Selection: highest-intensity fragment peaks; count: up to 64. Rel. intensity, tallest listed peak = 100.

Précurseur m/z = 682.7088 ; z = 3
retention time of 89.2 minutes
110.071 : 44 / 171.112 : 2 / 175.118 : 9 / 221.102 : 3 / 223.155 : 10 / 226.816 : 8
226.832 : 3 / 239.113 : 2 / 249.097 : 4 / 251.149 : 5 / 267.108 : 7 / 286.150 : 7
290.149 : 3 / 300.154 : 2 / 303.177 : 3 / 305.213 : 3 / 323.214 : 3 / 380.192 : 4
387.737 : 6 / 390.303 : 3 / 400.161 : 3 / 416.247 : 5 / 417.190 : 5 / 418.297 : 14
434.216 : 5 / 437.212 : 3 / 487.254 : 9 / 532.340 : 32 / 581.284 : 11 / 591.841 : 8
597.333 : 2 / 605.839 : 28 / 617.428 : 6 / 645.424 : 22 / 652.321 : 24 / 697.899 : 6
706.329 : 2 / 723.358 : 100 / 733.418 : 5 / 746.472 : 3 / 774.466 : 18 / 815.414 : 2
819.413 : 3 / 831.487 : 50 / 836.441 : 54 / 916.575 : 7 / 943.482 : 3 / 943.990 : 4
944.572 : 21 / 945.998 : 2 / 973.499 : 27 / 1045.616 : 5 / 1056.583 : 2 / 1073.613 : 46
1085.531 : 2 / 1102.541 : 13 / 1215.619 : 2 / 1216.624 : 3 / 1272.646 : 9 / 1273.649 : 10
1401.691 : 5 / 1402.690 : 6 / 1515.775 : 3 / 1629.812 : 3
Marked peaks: {"723.358": "y6", "836.441": "y7", "831.487": "b5", "1073.613": "b7", "110.071": "imm. H", "532.340": "b2", "605.839": "b8^2", "973.499": "y8", "652.321": "y5", "645.424": "b3", "944.572": "b6", "774.466": "b4", "418.297": "b1", "1102.541": "y9", "581.284": "y4", "223.155": "int. HI-CO", "1273.649": "y11 13C", "487.254": "y8^2", "1272.646": "y11", "175.118": "y1", "267.108": "int. EH", "916.575": "a6", "286.150": "y2-NH3", "1402.690": "y12 13C", "697.899": "b10^2", "617.428": "a3", "417.190": "y3-NH3", "251.149": "int. HI", "434.216": "y3", "733.418": "b11^2", "1401.691": "y12", "1045.616": "a7", "249.097": "int. EH-H2O", "380.192": "int. LEH", "437.212": "int. GLEH", "290.149": "int. AAF", "305.213": "tag ion", "390.303": "a1", "303.177": "y2", "1216.624": "y10 13C", "819.413": "y7-NH3", "746.472": "a4", "1215.619": "y10", "706.329": "y6-NH3", "300.154": "int. LEG", "171.112": "int. GL", "239.113": "int. EH-CO", "1056.583": "b7-NH3"}
Rank 1: [TMTpro]-LNLEGLEHIAAFMQR
How sure: high
Other candidates: none
PTMs: a TMTpro tag on the N-terminus | Molecular formula: C85[13C]7H149N23[15N]2O25S | Precursor error: -0.3 ppm | Share of listed intensity explained: 92% | Cleavages seen: 14 of 14 | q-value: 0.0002 | Measured neutral mass: 2045.105 Da

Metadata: The enzyme used for digestion was trypsin. For these measurements the instrument was Orbitrap Fusion Lumos.